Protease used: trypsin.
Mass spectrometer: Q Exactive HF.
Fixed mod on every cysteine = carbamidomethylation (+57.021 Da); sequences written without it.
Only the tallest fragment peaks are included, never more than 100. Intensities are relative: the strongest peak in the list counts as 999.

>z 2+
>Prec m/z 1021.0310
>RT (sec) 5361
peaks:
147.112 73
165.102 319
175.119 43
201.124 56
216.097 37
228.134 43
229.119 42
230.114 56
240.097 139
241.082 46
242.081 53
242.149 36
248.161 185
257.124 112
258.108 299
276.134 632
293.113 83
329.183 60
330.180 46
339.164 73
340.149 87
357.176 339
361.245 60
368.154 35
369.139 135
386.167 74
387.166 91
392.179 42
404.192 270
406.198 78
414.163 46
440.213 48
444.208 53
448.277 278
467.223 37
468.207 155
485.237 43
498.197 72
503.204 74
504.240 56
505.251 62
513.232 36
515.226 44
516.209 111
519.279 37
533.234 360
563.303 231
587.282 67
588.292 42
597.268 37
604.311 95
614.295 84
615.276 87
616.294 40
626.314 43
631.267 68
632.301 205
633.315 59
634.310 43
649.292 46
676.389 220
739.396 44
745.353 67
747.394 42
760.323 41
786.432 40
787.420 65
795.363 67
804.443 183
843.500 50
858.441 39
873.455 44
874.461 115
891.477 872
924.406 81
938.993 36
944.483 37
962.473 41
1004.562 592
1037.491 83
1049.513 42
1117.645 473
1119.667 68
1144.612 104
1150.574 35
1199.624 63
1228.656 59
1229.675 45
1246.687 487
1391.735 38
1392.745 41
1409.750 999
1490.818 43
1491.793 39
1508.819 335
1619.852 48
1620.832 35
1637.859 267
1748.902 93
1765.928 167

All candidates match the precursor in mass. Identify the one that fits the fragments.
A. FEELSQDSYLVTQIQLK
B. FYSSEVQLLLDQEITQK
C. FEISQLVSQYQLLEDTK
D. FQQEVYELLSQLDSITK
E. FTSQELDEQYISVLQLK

Answer: D
Compare the matched b and y ions: 1 for A, 1 for B, 2 for C, 23 for D and 1 for E.

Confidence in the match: confident
Matched peaks: 147.112: y1; 201.124: internal-LS; 216.097: internal-SQ; 229.119: internal-EV; 230.114: internal-QE-CO; 240.097: internal-QE-H2O; 242.149: internal-QL; 248.161: y2; 257.124: internal-QQ; 258.108: internal-QE; 276.134: b2; 293.113: internal-YE; 329.183: internal-LSQ; 339.164: internal-QEV-H2O; 357.176: internal-QEV; 361.245: y3; 368.154: internal-QQE-H2O; 386.167: internal-QQE; 387.166: b3-NH3; 392.179: internal-EVY; 404.192: b3; 406.198: internal-YEL; 444.208: internal-SQLD; 448.277: y4; 485.237: internal-QQEV; 515.226: b4-H2O; 516.209: b4-NH3; 519.279: internal-YELL; 533.234: b4; 563.303: y5; 604.311: a5; 614.295: b5-H2O; 615.276: b5-NH3; 632.301: b5; 676.389: y6; 786.432: y7-H2O; 787.420: y7-NH3; 795.363: b6; 804.443: y7; 891.477: y8; 924.406: b7; 1004.562: y9; 1037.491: b8; 1117.645: y10; 1150.574: b9; 1246.687: y11; 1391.735: y12-H2O; 1392.745: y12-H2O M+1; 1409.750: y12; 1490.818: y13-H2O; 1491.793: y13-NH3; 1508.819: y13; 1619.852: y14-H2O; 1620.832: y14-NH3; 1637.859: y14; 1748.902: y15-NH3; 1765.928: y15